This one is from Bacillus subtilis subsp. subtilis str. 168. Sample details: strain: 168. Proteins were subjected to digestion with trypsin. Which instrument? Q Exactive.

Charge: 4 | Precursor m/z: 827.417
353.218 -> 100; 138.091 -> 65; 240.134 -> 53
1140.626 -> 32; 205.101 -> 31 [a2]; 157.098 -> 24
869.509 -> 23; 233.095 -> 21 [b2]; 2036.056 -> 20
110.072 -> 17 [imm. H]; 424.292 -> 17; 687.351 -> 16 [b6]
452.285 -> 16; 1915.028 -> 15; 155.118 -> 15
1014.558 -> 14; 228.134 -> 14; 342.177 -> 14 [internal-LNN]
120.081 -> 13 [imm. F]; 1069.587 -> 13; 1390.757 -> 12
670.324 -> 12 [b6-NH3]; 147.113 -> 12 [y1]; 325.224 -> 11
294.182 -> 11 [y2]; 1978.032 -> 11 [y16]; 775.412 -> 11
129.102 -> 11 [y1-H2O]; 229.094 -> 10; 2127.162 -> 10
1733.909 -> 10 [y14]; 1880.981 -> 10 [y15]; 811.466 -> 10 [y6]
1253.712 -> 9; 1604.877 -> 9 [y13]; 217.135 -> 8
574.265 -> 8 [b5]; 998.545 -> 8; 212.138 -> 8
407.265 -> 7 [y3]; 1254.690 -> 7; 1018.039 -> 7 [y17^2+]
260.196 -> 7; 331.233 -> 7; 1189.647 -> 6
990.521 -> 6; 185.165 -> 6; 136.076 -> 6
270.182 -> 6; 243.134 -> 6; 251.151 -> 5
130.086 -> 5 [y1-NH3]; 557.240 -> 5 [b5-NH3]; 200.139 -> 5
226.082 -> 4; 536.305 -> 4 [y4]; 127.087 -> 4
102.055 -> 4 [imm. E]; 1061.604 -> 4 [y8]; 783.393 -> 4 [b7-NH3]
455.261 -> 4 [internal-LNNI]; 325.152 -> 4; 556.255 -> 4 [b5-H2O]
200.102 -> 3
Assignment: TMLNNIIENNDGPFENSTIQHIFKEIFK [99%]
PTMs: none
Theoretical neutral mass: 3305.6391 Da
Matched intensity: 31%
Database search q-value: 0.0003
Source protein: Protein AroA(G) (aroA, P39912)
Taxon: Bacillus subtilis
Precursor neutral mass: 3305.639 Da
Order taken from the database: T1-M2, L3-N5, I7-D11, N16-Q20, H21-I22, F23-K24